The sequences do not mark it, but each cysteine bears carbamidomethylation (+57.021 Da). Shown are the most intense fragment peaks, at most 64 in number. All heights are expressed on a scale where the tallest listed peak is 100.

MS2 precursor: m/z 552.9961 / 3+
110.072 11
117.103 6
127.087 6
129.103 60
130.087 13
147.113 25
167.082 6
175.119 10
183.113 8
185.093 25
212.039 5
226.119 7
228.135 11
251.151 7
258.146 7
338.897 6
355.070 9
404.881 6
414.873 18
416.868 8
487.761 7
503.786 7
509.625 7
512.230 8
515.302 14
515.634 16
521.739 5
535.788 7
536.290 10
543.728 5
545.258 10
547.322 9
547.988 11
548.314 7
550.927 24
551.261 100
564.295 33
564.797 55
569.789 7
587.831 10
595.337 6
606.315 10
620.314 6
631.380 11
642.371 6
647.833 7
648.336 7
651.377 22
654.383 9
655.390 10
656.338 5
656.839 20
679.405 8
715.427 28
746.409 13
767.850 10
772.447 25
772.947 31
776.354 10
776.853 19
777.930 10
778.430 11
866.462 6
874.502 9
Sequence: INKLNSIKDVEQKK
Estimated probability: 99%
Runners-up: none
Monoisotopic mass: 1655.9570 Da; Precursor error: +5.7 ppm; Explained intensity: 33%; Bonds covered: 7 of 13; Protein match: ATP-binding cassette sub-family E member 1 (ABCE1, P61221); Location: 577-590; Organism: Homo sapiens; Neutral mass: 1655.966 Da; Order taken from the database: L4-I7, V10-K13
Peak identities: 147.113 = y1 +K; 631.380 = y5; 746.409 = y6 +D; 874.502 = y7 +K; 651.377 = y11++; 715.427 = y12++ +K; 772.447 = y13++ +N; 515.302 = y13+++; 228.135 = b2 +IN; 129.103 = y1-H2O; 130.087 = y1-NH3; 258.146 = y4-NH3++; 642.371 = y11-H2O++; 547.322 = precursor-NH3+++; 515.634 = y13+++ iso1; 772.947 = y13++ iso1

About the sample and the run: Sampled organism(s): Homo sapiens. Triple SILAC (Lys0/Arg0, Lys4/Arg6, Lys8/Arg10) labelling; phosphopeptides enriched by SCX fractionation with TiO2 or by phosphotyrosine immunoprecipitation; proteome fractionated into 10 fractions; TrkA interactome pull-down; LC-MS/MS on Q Exactive. Sample conditions: strain: SH-SY5Y; material: cells; genotype: tetracycline-inducible TrkA expression, induced; treatment: NGF, unstimulated control (SILAC mix); method: Q Exactive, triple SILAC labelling; extract: TrkA interactome pull-down; silac time points: 0, 5, 10 min. Cleaved with trypsin. Fragmentation type: HCD.